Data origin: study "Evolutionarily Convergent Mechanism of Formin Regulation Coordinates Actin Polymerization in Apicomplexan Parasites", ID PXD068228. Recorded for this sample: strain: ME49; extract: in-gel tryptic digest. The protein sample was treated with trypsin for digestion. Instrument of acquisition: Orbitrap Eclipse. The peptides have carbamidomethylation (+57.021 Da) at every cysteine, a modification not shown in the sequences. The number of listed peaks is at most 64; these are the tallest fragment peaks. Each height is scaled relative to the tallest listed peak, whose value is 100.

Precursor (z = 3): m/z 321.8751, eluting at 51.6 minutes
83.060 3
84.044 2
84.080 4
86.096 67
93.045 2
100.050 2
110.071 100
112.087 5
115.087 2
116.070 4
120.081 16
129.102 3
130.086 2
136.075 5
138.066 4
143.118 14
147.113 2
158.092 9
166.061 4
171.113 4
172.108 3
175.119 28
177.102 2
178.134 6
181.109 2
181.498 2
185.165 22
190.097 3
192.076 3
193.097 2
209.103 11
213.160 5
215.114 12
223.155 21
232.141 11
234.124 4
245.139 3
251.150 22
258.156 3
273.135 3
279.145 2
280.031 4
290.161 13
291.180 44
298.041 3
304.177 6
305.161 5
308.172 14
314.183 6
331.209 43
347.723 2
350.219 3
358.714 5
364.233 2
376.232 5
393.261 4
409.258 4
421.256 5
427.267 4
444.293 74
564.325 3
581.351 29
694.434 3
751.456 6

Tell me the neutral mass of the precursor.
Taking the proton mass 1.00728 off the m/z and then multiplying by 3 gives 962.603 Da.

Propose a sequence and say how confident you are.
* VLGLHLVGR, very high

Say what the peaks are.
{"175.119": "y1", "232.141": "y2", "331.209": "y3", "444.293": "y4", "581.351": "y5", "291.180": "y5^2", "694.434": "y6", "347.723": "y6^2", "751.456": "y7", "376.232": "y7^2", "213.160": "b2", "158.092": "y1-17", "215.114": "y2-17", "314.183": "y3-17", "427.267": "y4-17", "564.325": "y5-17", "185.165": "a2", "143.118": "int LG-28", "171.113": "int LG", "223.155": "int LH-28", "251.150": "int LH", "308.172": "int GLH", "350.219": "int HLV", "364.233": "int LHL", "421.256": "int LGLH", "86.096": "immonium L/I", "110.071": "immonium H", "112.087": "immonium R-17"}

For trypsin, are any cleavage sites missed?
There are none.

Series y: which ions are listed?
y1, y2, y3, y4, y5, y6 and y7.

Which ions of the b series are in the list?
b2.